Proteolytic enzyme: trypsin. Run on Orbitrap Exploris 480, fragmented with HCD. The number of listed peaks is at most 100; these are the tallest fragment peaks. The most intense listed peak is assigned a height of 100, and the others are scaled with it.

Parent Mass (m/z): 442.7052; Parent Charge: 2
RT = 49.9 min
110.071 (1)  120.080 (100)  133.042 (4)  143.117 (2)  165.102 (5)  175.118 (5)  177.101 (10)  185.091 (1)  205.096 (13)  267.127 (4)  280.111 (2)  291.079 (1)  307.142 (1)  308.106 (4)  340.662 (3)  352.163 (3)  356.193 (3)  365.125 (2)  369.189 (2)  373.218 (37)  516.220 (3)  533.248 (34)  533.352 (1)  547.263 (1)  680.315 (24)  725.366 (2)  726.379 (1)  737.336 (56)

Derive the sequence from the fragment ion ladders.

Neutral mass 883.396 Da (precursor m/z 442.7052, 2+).

The y series is read from the C-terminus and starts from water plus a proton (19.018):
y1 175.118: +156.100 = R
y3 373.218: +198.100 = possibly P + T
y4 533.248: +160.030 = C(+57.02)
y5 680.315: +147.067 = F
y6 737.336: +57.021 = G
Delta mass, final y ion to intact peptide (MH+): 147.07 = F

b series (read from the N-terminus; start 1.007, a proton):
b2 205.096: +204.089 = possibly F + G
b3 352.163: +147.067 = F

These steps get as far as FGFC[Carbamidomethyl][198.100]R, leaving the gaps open.

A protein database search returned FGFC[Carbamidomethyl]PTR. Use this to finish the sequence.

Gap 198.100 -> PT (198.100)
Total: 883.401 Da calculated, 883.396 Da from the precursor.

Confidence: high, 99%
Marked peaks: 175.118 (y1) | 373.218 (y3) | 533.248 (y4) | 267.127 (y4(2+)) | 680.315 (y5) | 340.662 (y5(2+)) | 737.336 (y6) | 205.096 (b2) | 352.163 (b3) | 356.193 (y3-NH3) | 516.220 (y4-NH3) | 177.101 (a2) | 280.111 (FC[Carbamidomethyl]-CO internal) | 308.106 (FC[Carbamidomethyl] internal) | 365.125 (GFC[Carbamidomethyl] internal) | 120.080 (immonium F) | 133.042 (immonium C(cam))